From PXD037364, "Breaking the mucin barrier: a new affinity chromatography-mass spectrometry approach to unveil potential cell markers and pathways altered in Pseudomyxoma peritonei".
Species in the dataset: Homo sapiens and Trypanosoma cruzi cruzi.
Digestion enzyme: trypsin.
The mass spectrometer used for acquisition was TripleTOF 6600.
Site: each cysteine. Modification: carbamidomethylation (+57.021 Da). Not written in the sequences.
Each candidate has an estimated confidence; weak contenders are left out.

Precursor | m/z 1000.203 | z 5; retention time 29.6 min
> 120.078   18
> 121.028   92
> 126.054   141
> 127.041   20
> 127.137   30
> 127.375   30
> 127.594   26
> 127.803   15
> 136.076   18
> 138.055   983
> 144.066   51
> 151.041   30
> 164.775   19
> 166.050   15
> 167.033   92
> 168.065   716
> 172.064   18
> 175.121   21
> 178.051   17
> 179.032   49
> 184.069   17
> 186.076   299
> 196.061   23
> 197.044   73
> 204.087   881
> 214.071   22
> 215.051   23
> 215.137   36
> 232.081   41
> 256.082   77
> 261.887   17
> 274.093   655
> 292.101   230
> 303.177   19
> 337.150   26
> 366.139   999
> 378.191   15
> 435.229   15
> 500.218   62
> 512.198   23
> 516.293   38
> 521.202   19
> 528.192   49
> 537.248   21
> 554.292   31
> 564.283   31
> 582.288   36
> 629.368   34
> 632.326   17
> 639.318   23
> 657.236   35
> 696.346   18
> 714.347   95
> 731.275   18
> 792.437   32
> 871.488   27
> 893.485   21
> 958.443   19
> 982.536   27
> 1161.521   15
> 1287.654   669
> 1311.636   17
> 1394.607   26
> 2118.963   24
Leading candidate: QDQCIYN[Glycan:HexNAc6Hex7Fuc1NeuAc2]TTYLNVQR
Match confidence: fairly confident
Mods: an N-glycan of composition HexNAc6Hex7Fuc1NeuAc2 on N7 | Elemental formula: C199H318N32O113S | Share of listed intensity explained: 71% | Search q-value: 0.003 | Source protein: Alpha-1-acid glycoprotein 1 (ORM1, P02763) | Protein positions: 87-101 | Organism: Homo sapiens | Neutral mass: 4995.979 Da | Stretches of unproven order: Q1-T8, N12-V13
Fragment annotation: imm. Y = 136.076 | HexNAc fragment = 138.055 | HexNAc fragment = 144.066 | HexNAc-2H2O = 168.065 | y1 = 175.121 | HexNAc-H2O = 186.076 | HexNAc = 204.087 | NeuAc-H2O = 274.093 | NeuAc = 292.101 | y2 = 303.177 | HexHexNAc = 366.139 | HexHexNAcFuc = 512.198 | y4 = 516.293 | Hex2HexNAc = 528.192 | y5 = 629.368 | HexHexNAcNeuAc = 657.236 | y6 = 792.437 | y7 = 893.485 | Y0(2+) = 958.443 | Y2(2+) = 1161.521 | Y1 = 2118.963